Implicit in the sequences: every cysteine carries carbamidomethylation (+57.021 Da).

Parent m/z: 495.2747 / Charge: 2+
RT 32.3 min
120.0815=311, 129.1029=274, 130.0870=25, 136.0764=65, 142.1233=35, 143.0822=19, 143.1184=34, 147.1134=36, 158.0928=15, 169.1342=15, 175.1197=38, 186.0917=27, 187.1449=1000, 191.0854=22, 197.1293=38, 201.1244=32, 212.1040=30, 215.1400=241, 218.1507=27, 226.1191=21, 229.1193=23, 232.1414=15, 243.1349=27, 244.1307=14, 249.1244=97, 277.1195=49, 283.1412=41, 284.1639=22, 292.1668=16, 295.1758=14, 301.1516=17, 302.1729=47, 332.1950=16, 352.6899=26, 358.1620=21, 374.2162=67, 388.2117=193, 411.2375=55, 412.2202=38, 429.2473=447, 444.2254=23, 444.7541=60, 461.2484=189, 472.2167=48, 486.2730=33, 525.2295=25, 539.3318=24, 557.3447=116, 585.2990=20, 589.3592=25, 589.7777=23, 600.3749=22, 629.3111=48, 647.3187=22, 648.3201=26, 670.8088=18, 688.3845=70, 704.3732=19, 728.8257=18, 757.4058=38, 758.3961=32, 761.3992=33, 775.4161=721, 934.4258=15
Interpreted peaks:
y1 +K	147.1134
y2 +A	218.1507
y3 +N	332.1950
y4 +P	429.2473
y5 +K	557.3447
y6 +M	688.3845
y7 +S	775.4161
y7(2+)	388.2117
y8(2+) +I	444.7541
b2 +TI	215.1400
b3 +S	302.1729
y1-H2O	129.1029
y1-NH3	130.0870
y2-NH3	201.1244
y4-H2O	411.2375
y4-NH3	412.2202
y7-H2O	757.4058
y7-NH3	758.3961
b2-H2O	197.1293
b3-H2O	284.1639
a2	187.1449
precursor-H2O(2+)	486.2730
int(PN)	212.1040
int(PNA)	283.1412
Proposed peptide: TISMKPNAK (0.99)
PTMs: none; Intensity explained: 70%; Cleavages seen: 8 of 8; Protein match: Protein arginine N-methyltransferase 8 (PRMT8, Q9NR22); Organism: Homo sapiens

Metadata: Sample source (organism): Homo sapiens. The data were collected using HCD fragmentation.